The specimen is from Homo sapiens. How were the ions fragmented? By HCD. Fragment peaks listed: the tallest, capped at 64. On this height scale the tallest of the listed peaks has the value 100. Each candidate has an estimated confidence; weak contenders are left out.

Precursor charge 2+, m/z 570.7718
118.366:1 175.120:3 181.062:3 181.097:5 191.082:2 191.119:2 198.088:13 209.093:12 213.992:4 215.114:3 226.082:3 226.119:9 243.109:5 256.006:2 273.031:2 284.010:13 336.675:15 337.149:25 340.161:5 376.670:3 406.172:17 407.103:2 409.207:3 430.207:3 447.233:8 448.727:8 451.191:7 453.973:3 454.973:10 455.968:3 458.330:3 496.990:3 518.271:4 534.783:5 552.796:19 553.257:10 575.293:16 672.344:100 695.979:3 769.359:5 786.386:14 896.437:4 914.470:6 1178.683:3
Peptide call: EPQNPGANSAR [0.99]
Mods: none; Theoretical neutral mass: 1139.5319 Da; Precursor mass error: -2.5 ppm; Protein: Ras-related protein Rab-5A (RAB5A, P20339); Protein positions: 185-195; Precursor neutral mass: 1139.529 Da
Peak identities: y1 175.120 | b2-18 209.093 | internal QN-28 215.114 | internal PQ 226.119 | internal QN 243.109 | y7^2 336.675 | b3-18 337.149 | internal PQN 340.161 | y4-17 430.207 | y4 447.233 | y9-18^2 448.727 | b4-18 451.191 | y5 518.271 | y6 575.293 | y7 672.344 | y8-17 769.359 | y8 786.386 | y9-18 896.437